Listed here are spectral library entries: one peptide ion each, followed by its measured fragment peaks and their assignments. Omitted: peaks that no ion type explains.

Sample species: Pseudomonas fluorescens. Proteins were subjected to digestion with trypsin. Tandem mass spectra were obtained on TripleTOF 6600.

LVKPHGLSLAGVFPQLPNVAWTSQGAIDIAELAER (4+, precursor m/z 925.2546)
86.098[204] immonium L/I
175.119[52] y1
213.156[34] b2
339.203[47] internal PQL
375.200[61] y3
488.281[62] y4
617.328[196] y5
649.368[46] internal PQLPNV
688.362[450] y6
801.445[223] y7
916.477[1000] y8
1029.557[485] y9
1073.648[63] b11
1100.589[180] y10
1157.621[672] y11
1172.720[222] b12
1268.657[51] y12-NH3
1285.670[126] y12
1319.779[115] b13
1372.701[177] y13
1473.751[91] y14
1657.982[87] b16
2039.186[175] b20
2669.452[138] b26
Reliability: firm

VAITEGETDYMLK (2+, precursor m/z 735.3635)
86.096[229] immonium L/I
171.111[89] b2
284.201[54] b3
385.251[53] b4
514.286[52] b5
554.301[110] y4
726.359[48] precursor-H2O²⁺
770.374[93] y6
801.403[48] b8
899.414[80] y7
956.439[973] y8
1085.487[558] y9
1186.531[1000] y10
1299.614[149] y11
1370.660[46] y12
Reliability: firm

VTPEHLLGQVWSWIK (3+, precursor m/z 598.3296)
86.097[348] immonium L/I
147.115[94] y1
159.089[187] immonium W
173.131[513] a2
201.123[302] b2
477.248[140] internal PEHL
592.660[95] precursor-NH3³⁺
719.388[1000] y5
801.440[163] y6-NH3
847.460[305] b8
975.518[168] b9
986.515[265] y8-NH3
1003.539[644] y8
1099.576[138] y9-NH3
1116.615[391] y9
1229.698[276] y10
1592.865[212] y13
Reliability: firm